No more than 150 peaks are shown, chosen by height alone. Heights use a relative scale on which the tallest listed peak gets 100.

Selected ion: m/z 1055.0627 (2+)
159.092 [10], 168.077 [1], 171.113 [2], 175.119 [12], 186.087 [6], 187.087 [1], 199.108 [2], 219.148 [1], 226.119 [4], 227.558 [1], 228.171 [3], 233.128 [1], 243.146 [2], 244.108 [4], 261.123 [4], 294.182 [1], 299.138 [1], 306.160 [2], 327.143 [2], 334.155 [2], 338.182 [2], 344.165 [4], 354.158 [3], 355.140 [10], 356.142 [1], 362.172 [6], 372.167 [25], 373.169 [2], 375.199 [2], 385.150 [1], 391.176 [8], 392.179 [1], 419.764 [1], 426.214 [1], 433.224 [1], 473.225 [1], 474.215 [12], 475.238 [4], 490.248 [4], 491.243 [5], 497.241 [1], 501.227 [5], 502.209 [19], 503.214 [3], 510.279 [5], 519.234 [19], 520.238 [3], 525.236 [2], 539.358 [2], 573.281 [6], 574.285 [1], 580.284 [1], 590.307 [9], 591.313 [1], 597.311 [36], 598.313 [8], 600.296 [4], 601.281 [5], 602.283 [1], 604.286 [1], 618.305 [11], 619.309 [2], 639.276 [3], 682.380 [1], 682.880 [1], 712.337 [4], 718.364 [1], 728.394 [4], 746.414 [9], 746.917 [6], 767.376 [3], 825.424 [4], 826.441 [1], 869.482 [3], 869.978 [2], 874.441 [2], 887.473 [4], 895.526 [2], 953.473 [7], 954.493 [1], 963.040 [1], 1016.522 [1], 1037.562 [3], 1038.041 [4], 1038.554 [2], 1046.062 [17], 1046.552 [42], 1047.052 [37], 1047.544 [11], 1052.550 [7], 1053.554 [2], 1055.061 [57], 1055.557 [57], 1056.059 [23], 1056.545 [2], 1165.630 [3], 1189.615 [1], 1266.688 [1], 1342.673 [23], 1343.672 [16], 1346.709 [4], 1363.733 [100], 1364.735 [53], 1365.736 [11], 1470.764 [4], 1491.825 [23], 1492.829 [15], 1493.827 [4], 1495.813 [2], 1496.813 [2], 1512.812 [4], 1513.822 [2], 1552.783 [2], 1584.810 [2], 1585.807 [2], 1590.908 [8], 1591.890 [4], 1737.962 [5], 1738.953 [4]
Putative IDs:
#1 QGWFVKPTLVQLDSPTHR, 99%
PTMs: none
Calculated mass: 2108.1167 Da
Mass error: -2.8 ppm
Cleavages seen: 14 of 17
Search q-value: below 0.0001
Source protein: L-glutamate gamma-semialdehyde dehydrogenase (pruA, Q1CZZ5)
Taxon: Myxococcus xanthus
Measured neutral mass: 2108.111 Da
Residues whose order the peaks leave open: Q1-G2, P15-H17
Peak identities: 159.09: immonium W; 168.08: b2-H2O; 171.11: int(PT-CO); 175.12: y1; 186.09: b2; 199.11: int(PT); 228.17: int(VK); 244.11: int(GW); 306.16: int(WF-CO); 334.16: int(WF); 354.16: b3-H2O; 355.14: b3-NH3; 356.14: b3-NH3 isotope; 372.17: b3; 373.17: b3 isotope; 391.18: int(GWF); 392.18: int(GWF) isotope; 433.22: int(WFV); 490.25: int(GWFV); 491.24: a4; 501.23: b4-H2O; 502.21: b4-NH3; 503.21: b4-NH3 isotope; 510.28: y4; 519.23: b4; 520.24: b4 isotope; 580.28: y5-NH3; 590.31: a5; 591.31: a5 isotope; 597.31: y5; 598.31: y5 isotope; 600.30: b5-H2O; 601.28: b5-NH3; 602.28: b5-NH3 isotope; 618.31: b5; 619.31: b5 isotope; 712.34: y6; 728.39: b6-H2O; 746.41: y13++; 746.92: y13++ isotope; 825.42: y7; 869.48: y15++; 869.98: y15++ isotope; 953.47: y8; 1046.06: precursor-H2O++; 1046.55: precursor-NH3++; 1047.05: precursor-NH3++ isotope; 1052.55: y9; 1053.55: y9 isotope; 1055.06: precursor++; 1055.56: precursor++ isotope; 1056.06: precursor++ 2nd isotope; 1165.63: y10; 1266.69: y11; 1346.71: y12-NH3; 1363.73: y12; 1364.74: y12 isotope; 1365.74: y12 2nd isotope; 1491.83: y13; 1492.83: y13 isotope; 1493.83: y13 2nd isotope; 1512.81: b13; 1513.82: b13 isotope; 1590.91: y14; 1737.96: y15; 1738.95: y15 isotope

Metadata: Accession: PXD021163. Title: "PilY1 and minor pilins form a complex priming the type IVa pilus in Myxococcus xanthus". The sample material stems from Myxococcus xanthus DK 1622. Recorded for this sample: strain: DK1622 derivative. Peptides were generated by digestion with trypsin. For these measurements the instrument was Q Exactive.